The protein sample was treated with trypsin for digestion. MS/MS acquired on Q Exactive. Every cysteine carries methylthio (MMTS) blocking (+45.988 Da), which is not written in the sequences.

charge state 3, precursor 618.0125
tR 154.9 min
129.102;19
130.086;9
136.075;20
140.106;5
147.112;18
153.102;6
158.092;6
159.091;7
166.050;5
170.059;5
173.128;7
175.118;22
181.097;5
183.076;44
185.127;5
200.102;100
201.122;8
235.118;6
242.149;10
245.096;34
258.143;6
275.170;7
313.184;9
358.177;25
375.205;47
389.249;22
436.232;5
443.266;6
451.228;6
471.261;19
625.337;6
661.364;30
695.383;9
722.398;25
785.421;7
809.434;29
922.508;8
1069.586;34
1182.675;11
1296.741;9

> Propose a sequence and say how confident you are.
AQLPM[+15.9949]LLFISPHLPMK (firm)

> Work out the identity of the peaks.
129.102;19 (y1-H2O)
130.086;9 (y1-NH3)
136.075;20 (?)
140.106;5 (?)
147.112;18 (y1)
153.102;6 (?)
158.092;6 (?)
159.091;7 (?)
166.050;5 (?)
170.059;5 (?)
173.128;7 (internal-IS-CO)
175.118;22 (?)
181.097;5 (?)
183.076;44 (b2-NH3)
185.127;5 (?)
200.102;100 (b2)
201.122;8 (internal-IS)
235.118;6 (internal-PH)
242.149;10 (internal-QL)
245.096;34 (internal-PM[+15.9949])
258.143;6 (?)
275.170;7 (?)
313.184;9 (b3)
358.177;25 (y3-NH3)
375.205;47 (y3)
389.249;22 (?)
436.232;5 (?)
443.266;6 (?)
451.228;6 (?)
471.261;19 (y4-NH3)
625.337;6 (y5)
661.364;30 (?)
695.383;9 (?)
722.398;25 (y6)
785.421;7 (?)
809.434;29 (y7)
922.508;8 (y8)
1069.586;34 (y9)
1182.675;11 (y10)
1296.741;9 (?)

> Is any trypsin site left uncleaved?
It has none.

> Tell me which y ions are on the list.
y1, y3, y5, y6, y7, y8, y9 and y10.

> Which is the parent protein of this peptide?
Arrestin-related trafficking adapter 5 (ART5, P53244), residues 464 to 479.

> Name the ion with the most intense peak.
That's b2 at m/z 200.102, in other words the first 2 residues (AQ), charge 1+.